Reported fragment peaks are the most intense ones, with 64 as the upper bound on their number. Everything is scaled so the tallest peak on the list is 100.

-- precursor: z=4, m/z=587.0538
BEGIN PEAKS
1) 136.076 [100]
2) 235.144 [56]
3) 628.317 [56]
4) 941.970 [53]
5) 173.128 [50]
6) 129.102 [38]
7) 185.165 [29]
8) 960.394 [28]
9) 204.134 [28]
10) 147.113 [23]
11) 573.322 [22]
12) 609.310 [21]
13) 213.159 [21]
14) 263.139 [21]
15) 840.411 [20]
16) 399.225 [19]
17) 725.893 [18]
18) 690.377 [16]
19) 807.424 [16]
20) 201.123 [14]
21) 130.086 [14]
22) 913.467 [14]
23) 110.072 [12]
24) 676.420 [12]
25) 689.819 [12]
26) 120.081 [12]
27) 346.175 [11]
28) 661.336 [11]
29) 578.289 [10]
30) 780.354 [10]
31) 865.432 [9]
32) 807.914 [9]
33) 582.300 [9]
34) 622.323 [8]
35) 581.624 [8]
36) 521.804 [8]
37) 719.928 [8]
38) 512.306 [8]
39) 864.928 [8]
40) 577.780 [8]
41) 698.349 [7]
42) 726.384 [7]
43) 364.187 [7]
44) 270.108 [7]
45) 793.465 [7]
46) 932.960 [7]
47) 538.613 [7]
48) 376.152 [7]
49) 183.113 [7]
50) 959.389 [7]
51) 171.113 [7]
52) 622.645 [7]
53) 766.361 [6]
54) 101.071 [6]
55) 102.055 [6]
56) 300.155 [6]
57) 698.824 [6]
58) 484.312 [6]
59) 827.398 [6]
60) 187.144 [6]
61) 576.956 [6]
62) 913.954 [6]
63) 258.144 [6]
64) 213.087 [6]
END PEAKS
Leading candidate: VYTVGPDYAHAEARKSPALDGK
Probability correct: 99%
PTMs: none | Error: +2.1 ppm | Cleavages seen: 11 of 21
Peak identities: 102.055 [Imm-E] | 110.072 [Imm-H] | 129.102 [y1-H2O] | 130.086 [y1-NH3] | 136.076 [Imm-Y] | 147.113 [y1] | 173.128 [TV-CO internal] | 183.113 [TV-H2O internal] | 201.123 [TV internal] | 204.134 [y2] | 213.087 [PD internal] | 235.144 [a2] | 258.144 [TVG internal] | 263.139 [b2] | 270.108 [GPD internal] | 300.155 [ALD internal] | 346.175 [b3-H2O] | 364.187 [b3] | 376.152 [PDY internal] | 399.225 [y8-H2O(2+)] | 521.804 [y10(2+)] | 538.613 [y15(3+)] | 576.956 [y16(3+)] | 609.310 [y17(3+)] | 628.317 [y18(3+)] | 661.336 [y19(3+)] | 690.377 [y13(2+)] | 725.893 [y14(2+)] | 807.424 [y15(2+)] | 864.928 [y16(2+)] | 865.432 [y16(2+) 13C] | 913.467 [y17(2+)] | 932.960 [y18-H2O(2+)] | 941.970 [y18(2+)]

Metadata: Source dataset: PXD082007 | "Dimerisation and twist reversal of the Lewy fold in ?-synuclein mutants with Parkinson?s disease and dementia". Sampled organism(s): Homo sapiens. Experimental condition: material: brain; extract: sarkosyl-insoluble fraction; clinical group: Parkinson's disease; method: label-free LC-MS/MS, Q Exactive Plus. Protein cleavage by trypsin. Fragmentation type: HCD.